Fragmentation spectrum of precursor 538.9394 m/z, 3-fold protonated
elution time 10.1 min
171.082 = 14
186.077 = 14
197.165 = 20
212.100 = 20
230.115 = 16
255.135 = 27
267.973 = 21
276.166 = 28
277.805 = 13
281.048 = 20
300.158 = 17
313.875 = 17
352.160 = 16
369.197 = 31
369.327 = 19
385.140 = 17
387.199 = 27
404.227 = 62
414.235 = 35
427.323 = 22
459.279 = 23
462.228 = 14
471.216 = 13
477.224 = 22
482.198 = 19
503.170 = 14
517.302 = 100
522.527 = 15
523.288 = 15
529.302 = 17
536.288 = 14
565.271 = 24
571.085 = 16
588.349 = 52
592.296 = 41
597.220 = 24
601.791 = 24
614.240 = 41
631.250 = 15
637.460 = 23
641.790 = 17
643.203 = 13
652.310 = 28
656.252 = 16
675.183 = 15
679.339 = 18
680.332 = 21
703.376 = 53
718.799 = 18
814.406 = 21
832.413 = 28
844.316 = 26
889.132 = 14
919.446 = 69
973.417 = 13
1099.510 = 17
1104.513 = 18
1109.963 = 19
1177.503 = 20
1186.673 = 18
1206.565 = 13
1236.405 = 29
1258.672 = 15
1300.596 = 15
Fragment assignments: 517.302 = y4, 919.446 = y8, 404.227 = y3, 703.376 = y6, 588.349 = y5, 592.296 = y11-18^2, 614.240 = internal PGQSED, 414.235 = b4, 832.413 = y7, 276.166 = y2, 387.199 = y3-17, 814.406 = y7-18, 1104.513 = y10, 679.339 = b7-17
Candidates:
1) LVSNPGQSEDAIQTR | 99%
Formula: C66H111N21O26 | Calculated monoisotopic mass: 1613.8009 Da | Precursor mass error: -2.8 ppm | Share of listed intensity explained: 39% | Bond coverage: 9 of 14 | Neutral mass: 1613.796 Da

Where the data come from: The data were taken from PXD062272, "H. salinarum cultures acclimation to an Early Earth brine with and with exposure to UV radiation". Species: Halobacterium salinarum NRC-1. Recorded for this sample: strain: NRC-1; material: cell envelope extract; extract: cell envelope proteins, tryptic digest. The proteins had been digested by trypsin. Which instrument? maXis.